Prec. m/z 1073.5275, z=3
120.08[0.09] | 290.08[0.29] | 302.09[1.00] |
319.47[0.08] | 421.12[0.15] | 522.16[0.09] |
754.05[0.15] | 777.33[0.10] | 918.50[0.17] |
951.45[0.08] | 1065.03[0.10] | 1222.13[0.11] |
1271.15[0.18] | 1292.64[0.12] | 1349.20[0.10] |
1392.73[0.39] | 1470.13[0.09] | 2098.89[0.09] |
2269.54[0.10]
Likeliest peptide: C(+57.02)EMTGVVVDVGDGATHVVPVAEGYVIGSC(+57.02)IK
Confidence in the match: 60%
Not ruled out: -
Annotated peaks:
120.08[0.09] <?> | 290.08[0.29] <b2> | 302.09[1.00] <?> |
319.47[0.08] <?> | 421.12[0.15] <b3> | 522.16[0.09] <b4> |
754.05[0.15] <?> | 777.33[0.10] <b7> | 918.50[0.17] <?> |
951.45[0.08] <?> | 1065.03[0.10] <y21(2+)> | 1222.13[0.11] <?> |
1271.15[0.18] <y25(2+)> | 1292.64[0.12] <?> | 1349.20[0.10] <y27(2+)> |
1392.73[0.39] <y13> | 1470.13[0.09] <?> | 2098.89[0.09] <?> |
2269.54[0.10] <?>

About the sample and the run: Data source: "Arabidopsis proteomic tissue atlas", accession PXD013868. Sample: Arabidopsis thaliana. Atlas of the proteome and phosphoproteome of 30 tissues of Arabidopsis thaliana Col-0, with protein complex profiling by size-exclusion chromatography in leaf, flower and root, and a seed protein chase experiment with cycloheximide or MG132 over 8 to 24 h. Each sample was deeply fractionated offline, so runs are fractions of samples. Enzymatic digestion was performed using trypsin. Fragmentation: HCD; instrument: Q Exactive HF.